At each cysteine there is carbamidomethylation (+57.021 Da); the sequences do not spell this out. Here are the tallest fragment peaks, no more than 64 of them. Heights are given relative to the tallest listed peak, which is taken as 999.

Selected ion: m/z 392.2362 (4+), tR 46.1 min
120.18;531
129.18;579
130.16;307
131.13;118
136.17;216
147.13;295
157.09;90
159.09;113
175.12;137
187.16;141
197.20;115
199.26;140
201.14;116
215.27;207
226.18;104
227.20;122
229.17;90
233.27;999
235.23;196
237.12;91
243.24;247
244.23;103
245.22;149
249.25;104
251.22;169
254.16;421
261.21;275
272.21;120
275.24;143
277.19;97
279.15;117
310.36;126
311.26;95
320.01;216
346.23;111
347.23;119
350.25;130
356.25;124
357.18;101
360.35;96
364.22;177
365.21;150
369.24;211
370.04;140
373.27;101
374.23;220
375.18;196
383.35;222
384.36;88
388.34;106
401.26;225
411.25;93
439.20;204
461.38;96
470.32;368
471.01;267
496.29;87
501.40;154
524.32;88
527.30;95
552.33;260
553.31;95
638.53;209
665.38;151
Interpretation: GTIEILSDVHLIKK, probability 99%
Chemical formula: C71H124N18O21
Monoisotopic mass: 1564.9188 Da
Error: -2.0 ppm
Intensity explained: 23%
Bonds covered: 8 of 13
Protein: 60S acidic ribosomal protein P0 (A0A913WWW9)
Position in protein: 150-163
Species: Exaiptasia diaphana
Stretches of unproven order: G1-T2, I5-V9
Fragment annotation:
y1: 147.13
y2: 275.24
y3: 388.34
y4: 501.40
y5: 638.53
b2: 159.09
b3: 272.21
b4: 401.26
y1-H2O: 129.18
b3-H2O: 254.16
y8++ or y12+++: 470.32

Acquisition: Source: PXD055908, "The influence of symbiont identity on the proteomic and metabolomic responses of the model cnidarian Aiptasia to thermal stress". Taxon: Exaiptasia diaphana. Conditions of this sample: material: host tissue fraction (symbionts removed). Proteolytic enzyme: trypsin. Instrument: Orbitrap Fusion Lumos; fragmentation: HCD. The fragment scans are low resolution (about ±0.5 m/z).